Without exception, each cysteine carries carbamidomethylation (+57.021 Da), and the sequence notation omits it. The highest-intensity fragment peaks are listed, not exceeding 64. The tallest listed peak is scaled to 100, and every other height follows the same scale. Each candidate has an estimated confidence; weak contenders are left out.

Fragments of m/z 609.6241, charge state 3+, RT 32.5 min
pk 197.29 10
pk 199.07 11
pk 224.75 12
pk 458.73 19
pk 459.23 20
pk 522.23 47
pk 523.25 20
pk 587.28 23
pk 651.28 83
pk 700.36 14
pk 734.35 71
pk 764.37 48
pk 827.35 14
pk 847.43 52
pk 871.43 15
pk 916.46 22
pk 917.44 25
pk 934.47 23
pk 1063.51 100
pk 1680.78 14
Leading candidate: RFEVSDLSEIEAEM[Oxidation]R, 0.90
Molecular formula: C76H123N21O29S
Monoisotopic mass: 1825.8516 Da
Error: -0.6 ppm
Explained intensity: 82%
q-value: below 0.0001
Taxon: Ferrimicrobium acidiphilum
Precursor neutral mass: 1825.850 Da
Fragment annotation: b9 1063.51, y5 651.28, b6 734.35, b7 847.43, y6 764.37, y4 522.23, b8-NH3 917.44, b8 934.47, y5-CH4SO 587.28, b8-H2O 916.46, b9-H2O^2 523.25, y6-CH4SO 700.36

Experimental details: Derived from Ferrimicrobium acidiphilum DSM 19497. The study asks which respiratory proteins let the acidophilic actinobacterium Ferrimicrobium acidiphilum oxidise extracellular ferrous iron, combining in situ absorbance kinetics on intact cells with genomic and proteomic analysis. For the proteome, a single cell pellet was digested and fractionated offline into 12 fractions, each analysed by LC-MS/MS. The sample: strain: DSM 19497; material: cells. The peptides result from digestion with trypsin. Fragmentation by HCD; spectra measured on Orbitrap Fusion.